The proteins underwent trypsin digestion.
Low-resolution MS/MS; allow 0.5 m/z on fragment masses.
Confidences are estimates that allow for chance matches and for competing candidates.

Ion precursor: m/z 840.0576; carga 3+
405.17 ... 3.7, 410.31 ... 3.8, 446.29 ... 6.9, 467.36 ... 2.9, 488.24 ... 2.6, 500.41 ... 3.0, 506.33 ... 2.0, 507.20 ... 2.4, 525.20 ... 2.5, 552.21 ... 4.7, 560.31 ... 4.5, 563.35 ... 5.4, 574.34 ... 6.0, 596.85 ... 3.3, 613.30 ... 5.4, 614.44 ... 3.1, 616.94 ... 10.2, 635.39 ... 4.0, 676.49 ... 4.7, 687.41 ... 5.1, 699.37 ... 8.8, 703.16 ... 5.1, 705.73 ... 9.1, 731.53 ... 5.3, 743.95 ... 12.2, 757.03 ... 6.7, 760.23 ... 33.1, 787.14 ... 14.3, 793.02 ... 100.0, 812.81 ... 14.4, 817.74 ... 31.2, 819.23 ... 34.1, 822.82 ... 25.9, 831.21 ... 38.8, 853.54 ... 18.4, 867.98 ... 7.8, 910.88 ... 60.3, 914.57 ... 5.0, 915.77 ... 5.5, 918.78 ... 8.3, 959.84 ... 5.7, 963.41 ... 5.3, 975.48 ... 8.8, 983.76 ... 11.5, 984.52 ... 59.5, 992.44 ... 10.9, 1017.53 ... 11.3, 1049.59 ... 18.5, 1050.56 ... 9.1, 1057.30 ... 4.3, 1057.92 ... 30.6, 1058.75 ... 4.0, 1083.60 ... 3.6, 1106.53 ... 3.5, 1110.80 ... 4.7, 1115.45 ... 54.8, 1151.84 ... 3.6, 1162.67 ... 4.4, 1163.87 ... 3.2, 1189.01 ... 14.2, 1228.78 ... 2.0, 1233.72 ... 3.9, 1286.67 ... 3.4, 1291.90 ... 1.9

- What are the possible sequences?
  1. AAFDM[+15.9949]FDADGGGDISVKELGTVMR, 0.99

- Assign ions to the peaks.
  506.33 -> y(4) | 552.21 -> b(5) | 560.31 -> y(10)++ | 563.35 -> y(5) | 616.94 -> y(11)++ | 676.49 -> y(6) | 699.37 -> b(6) | 703.16 -> y(13)++ | 705.73 -> y(20)+++ | 731.53 -> y(14)++ | 743.95 -> b(15)++ or y(21)+++ | 760.23 -> y(15)++ | 793.02 -> y(22)+++ or b(16)++ | 817.74 -> y(16)++ | 910.88 -> y(18)++ | 983.76 -> y(19)++ | 1057.92 -> y(20)++ or b(21)++ | 1115.45 -> y(21)++ | 1189.01 -> y(22)++

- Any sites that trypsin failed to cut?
  Cleavage was missed after K17, for a total of 1.